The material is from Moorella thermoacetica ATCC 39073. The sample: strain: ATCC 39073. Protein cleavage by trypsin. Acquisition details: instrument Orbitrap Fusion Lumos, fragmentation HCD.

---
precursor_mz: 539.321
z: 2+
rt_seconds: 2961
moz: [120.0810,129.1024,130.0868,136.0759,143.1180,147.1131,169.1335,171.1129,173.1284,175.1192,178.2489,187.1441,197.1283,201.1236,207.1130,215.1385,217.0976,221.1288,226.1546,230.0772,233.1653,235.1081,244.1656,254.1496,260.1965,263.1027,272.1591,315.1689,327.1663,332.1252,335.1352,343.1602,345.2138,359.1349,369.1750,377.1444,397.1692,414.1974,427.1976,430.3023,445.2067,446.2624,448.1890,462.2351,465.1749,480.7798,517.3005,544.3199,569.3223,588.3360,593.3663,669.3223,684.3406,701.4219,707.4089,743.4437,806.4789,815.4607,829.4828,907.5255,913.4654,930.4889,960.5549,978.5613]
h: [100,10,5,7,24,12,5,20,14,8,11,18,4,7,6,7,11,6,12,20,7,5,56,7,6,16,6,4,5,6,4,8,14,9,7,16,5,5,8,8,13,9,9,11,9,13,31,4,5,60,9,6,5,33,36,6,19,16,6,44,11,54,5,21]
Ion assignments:
- 147.1131: y1
- 260.1965: y2
- 430.3023: y4
- 593.3663: y5
- 707.4089: y6
- 806.4789: y7
- 907.5255: y8
- 978.5613: y9
- 171.1129: b2
- 272.1591: b3
- 129.1024: y1-H2O
- 130.0868: y1-NH3
- 960.5549: y9-H2O
- 480.7798: y9-H2O(2+)
- 254.1496: b3-H2O
- 143.1180: a2
- 244.1656: a3
- 315.1689: internal TVN
- 335.1352: internal NYG
- 136.0759: imm Y
Proposed sequence: VATVNYGILK [very strong, 99%]
Molecular formula: C50H84N12O14 | Calculated monoisotopic mass: 1076.6230 Da | Backbone bonds with an ion: 8 of 9 | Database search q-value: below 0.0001 | Order not shown by the fragments: G7-I8